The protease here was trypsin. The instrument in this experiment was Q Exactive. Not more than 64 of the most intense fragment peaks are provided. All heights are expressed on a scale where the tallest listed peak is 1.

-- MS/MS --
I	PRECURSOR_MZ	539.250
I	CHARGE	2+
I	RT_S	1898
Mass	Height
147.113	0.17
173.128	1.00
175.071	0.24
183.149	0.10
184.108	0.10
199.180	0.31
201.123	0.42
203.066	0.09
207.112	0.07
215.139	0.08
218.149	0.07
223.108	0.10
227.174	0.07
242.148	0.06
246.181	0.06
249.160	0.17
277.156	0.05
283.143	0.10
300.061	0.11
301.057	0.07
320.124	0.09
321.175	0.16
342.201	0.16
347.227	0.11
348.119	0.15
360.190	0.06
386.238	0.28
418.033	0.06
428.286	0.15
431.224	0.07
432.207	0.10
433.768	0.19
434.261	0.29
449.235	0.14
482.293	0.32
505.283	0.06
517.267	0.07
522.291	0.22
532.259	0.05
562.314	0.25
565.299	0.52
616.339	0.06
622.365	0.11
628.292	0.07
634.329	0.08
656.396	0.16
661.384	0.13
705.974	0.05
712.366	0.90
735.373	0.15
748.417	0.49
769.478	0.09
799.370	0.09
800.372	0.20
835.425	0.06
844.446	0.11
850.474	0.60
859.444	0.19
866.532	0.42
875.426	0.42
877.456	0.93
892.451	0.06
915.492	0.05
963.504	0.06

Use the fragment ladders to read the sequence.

The 2+ precursor ion, m/z 539.250, has neutral mass 1076.485 Da.

Series: y; read from: C-terminus; start: water plus a proton (19.018):
y1 147.113: +128.095 = K
y2 246.181: +99.068 = V
y3 347.227: +101.046 = T
y4 434.261: +87.034 = S
y5 565.299: +131.038 = M
y6 712.366: +147.067 = F
y7 875.426: +163.060 = Y
Last y ion to MH+: 202.07 = a gap that may be A + M, or C + V, or D + S (this step gives no order)

Partial sequence: [gap 202.07]YFMSTVK.

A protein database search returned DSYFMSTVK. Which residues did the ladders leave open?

- DS: calculated 202.059, observed 202.07
Total: 1076.485 Da calculated, 1076.485 Da from the precursor.

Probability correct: 99%
Fragment assignments: y1 +K (147.113), y2 +V (246.181), y3 +T (347.227), y4 +S (434.261), y5 +M (565.299), y6 +F (712.366), y7 +Y (875.426), b2 +DS (203.066), b3-H2O (348.119), a2 (175.071), internal MST (320.124)
Likely interfering peptide: LLDIVHPAAK [z=2] - y2 (218.149), b2 (227.174), b3 (342.201), y4 (386.238), y6 (622.365), y8 (850.474)